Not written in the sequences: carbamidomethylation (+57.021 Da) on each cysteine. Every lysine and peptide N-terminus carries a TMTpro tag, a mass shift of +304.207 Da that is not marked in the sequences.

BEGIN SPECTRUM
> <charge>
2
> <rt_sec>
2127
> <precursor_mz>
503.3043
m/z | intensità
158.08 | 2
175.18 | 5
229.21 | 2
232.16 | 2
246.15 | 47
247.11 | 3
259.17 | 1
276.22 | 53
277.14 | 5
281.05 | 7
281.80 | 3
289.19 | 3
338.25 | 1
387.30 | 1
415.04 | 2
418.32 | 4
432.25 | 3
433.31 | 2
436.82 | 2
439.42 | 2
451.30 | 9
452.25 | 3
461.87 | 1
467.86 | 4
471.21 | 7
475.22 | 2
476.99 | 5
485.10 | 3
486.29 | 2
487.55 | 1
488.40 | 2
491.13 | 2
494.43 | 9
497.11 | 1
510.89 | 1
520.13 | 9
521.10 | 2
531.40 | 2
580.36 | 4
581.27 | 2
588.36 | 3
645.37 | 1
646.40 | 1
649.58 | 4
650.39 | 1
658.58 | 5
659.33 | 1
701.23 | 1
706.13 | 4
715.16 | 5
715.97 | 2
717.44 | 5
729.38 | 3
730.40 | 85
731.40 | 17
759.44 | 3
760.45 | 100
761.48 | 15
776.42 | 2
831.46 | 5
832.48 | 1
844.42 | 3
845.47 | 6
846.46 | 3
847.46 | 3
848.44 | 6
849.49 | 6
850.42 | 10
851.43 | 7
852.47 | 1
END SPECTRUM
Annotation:
y1 175.18
y2 246.15
b1 418.32
p-H2O(2+) 494.43
b2 531.40
y6 588.36
b5 760.45
b5+i 761.48
b6 831.46
b6+i 832.48
Plausible peptides:
* LLDGGAR (75%)
* other (25%)

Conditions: The sample was taken from Homo sapiens. Sample conditions: material: retina (macular punch inferior to fovea); mixed in multiplex: post-mortem interval 12 h and 18 h, 7 donors; fraction: high pH fraction 22% acetonitrile. Enzyme: trypsin. MS instrument: Orbitrap Eclipse | fragmentation: CID. Fragment m/z values are accurate only to about 0.5.